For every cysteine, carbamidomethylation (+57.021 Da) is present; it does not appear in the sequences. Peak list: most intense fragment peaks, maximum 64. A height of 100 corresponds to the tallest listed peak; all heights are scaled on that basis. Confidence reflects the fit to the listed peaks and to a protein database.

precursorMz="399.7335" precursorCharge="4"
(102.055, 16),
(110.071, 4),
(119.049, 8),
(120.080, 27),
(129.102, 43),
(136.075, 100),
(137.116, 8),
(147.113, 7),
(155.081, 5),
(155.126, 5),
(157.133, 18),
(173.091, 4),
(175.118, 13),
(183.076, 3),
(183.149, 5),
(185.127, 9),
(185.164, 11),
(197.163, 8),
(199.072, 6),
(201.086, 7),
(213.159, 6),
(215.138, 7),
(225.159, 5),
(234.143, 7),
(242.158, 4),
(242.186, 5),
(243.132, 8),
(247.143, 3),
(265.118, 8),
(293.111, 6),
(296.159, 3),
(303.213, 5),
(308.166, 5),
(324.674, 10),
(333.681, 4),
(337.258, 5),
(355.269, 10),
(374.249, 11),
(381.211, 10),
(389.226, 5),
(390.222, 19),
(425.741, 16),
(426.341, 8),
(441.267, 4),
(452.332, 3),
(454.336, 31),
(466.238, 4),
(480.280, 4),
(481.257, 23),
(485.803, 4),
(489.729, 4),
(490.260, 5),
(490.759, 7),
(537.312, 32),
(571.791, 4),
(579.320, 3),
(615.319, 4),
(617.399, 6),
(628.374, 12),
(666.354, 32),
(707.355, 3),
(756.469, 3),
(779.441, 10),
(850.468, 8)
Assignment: KLLVYEALEYAKR, 99%
PTMs: none | Share of listed intensity explained: 68% | From protein: Regulator of microtubule dynamics protein 1 (RMDN1, Q96DB5) | Position in protein: 140-152 | Organism: Homo sapiens | Order not shown by the fragments: K1-L2
Assigned peaks: 175.118 = y1+ +R | 303.213 = y2+ +K | 374.249 = y3+ +A | 537.312 = y4+ +Y | 666.354 = y5+ +E | 333.681 = y5++ | 779.441 = y6+ +L | 390.222 = y6++ | 850.468 = y7+ +A | 425.741 = y7++ | 490.260 = y8++ +E | 571.791 = y9++ +Y | 242.186 = b2+ +KL | 355.269 = b3+ +L | 454.336 = b4+ +V | 617.399 = b5+ +Y | 324.674 = y5-H2O++ | 481.257 = y8-H2O++ | 225.159 = b2-NH3+ | 337.258 = b3-H2O+ | 426.341 = a4+ | 157.133 = AL-CO internal | 173.091 = EA-CO internal | 183.076 = EA-H2O internal | 185.127 = AL internal | 185.164 = LV-CO internal | 201.086 = EA internal | 213.159 = LV internal | 215.138 = LE-CO internal | 243.132 = LE internal | 265.118 = YE-CO internal | 293.111 = YE internal | 102.055 = imm(E) | 136.075 = imm(Y)

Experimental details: The sample originates from Homo sapiens. Recorded for this sample: extract: whole proteome; method: triplex SILAC (light/medium/heavy), basic reversed-phase fractionation, Q Exactive; silac mix: light lenalidomide 1 uM, medium lenalidomide 10 uM, heavy DMSO; fraction: 21. Protease: trypsin. The fragments were produced by HCD.